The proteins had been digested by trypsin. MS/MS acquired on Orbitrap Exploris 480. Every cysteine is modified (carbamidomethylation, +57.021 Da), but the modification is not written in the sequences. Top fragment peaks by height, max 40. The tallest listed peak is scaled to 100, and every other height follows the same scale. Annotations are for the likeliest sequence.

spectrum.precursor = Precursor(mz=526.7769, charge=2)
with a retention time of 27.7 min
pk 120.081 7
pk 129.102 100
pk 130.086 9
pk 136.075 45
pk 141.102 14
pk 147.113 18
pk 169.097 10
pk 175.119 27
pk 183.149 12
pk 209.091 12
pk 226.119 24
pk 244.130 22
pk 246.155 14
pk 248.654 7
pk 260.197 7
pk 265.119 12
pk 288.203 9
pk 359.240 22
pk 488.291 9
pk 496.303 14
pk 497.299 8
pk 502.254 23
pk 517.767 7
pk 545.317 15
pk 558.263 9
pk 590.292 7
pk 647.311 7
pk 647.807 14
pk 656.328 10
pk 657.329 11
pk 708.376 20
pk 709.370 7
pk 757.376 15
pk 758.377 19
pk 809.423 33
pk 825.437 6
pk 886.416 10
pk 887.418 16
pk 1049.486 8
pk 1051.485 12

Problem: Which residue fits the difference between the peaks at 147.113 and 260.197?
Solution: It works out to 113.084, which fits leucine or isoleucine (L/I) (residue mass 113.084).

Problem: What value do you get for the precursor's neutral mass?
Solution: Take the m/z, subtract 1.00728, multiply what remains by 2, and you get 1051.539 Da.

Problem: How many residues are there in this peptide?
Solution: Its length is 9 residues.

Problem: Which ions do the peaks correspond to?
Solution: 147.11 y_1 +K, 260.20 y_2 +L, 488.29 y_4 +PM, 545.32 y_5 +G, 708.38 y_6 +Y, 809.42 y_7 +T, 244.13 b_2 +DK, 129.10 y_1-H2O, 130.09 y_1-NH3, 226.12 b_2-H2O, 517.77 precursor-H2O++, 136.08 imm. Y

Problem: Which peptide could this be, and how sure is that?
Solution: {"DKTYGPMLK": "secure"}
Probably co-isolated: APIDKYETCHLAR (3+), giving 169.10 b_2, 175.12 y_1, 246.16 y_2, 359.24 y_3, 496.30 y_4, 656.33 y_5, 757.38 y_6, 886.42 y_7, 1049.49 y_8